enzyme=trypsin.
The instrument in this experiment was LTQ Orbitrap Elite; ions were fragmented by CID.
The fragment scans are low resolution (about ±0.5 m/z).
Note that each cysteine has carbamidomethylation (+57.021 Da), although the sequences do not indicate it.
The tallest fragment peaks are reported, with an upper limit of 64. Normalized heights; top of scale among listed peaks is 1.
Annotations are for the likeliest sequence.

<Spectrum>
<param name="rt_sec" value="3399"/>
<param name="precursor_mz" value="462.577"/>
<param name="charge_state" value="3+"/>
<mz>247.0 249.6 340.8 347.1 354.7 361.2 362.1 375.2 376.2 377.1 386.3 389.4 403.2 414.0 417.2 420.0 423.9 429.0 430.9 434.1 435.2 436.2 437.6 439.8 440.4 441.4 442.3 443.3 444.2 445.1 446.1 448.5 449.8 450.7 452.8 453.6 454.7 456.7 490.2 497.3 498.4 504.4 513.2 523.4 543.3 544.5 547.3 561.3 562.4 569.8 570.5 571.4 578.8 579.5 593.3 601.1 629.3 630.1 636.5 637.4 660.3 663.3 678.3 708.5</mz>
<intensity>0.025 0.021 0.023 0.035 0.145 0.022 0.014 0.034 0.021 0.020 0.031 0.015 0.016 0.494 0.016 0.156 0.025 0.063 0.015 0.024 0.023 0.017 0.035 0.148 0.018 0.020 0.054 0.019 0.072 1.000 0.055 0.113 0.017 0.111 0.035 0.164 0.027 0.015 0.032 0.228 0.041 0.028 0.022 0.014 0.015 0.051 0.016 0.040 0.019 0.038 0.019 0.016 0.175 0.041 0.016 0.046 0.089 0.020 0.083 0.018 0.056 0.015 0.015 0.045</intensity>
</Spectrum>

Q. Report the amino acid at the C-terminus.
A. Arginine (R)

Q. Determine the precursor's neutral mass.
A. The neutral mass is 1384.709 Da, from (m/z − 1.00728) × 3.

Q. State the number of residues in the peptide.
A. The peptide is 13 residues long.

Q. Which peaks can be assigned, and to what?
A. 361.2: y3 +SVR, 708.5: y6 +PIH, 354.7: y6++, 439.8: y8++ +GI, 497.3: y9++ +D, 578.8: y10++ +Y, 629.3: y11++ +T, 420.0: y11+++, 445.1: b9++, 414.0: y11-H2O+++, 375.2: b4-H2O, 490.2: b5-H2O

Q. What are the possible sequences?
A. GATYDGIPIHSVR
Match probability: 99%
Competing matches: none

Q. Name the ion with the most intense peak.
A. At m/z 445.1: b9++, corresponding to the first 9 residues (GATYDGIPI), charge 2+.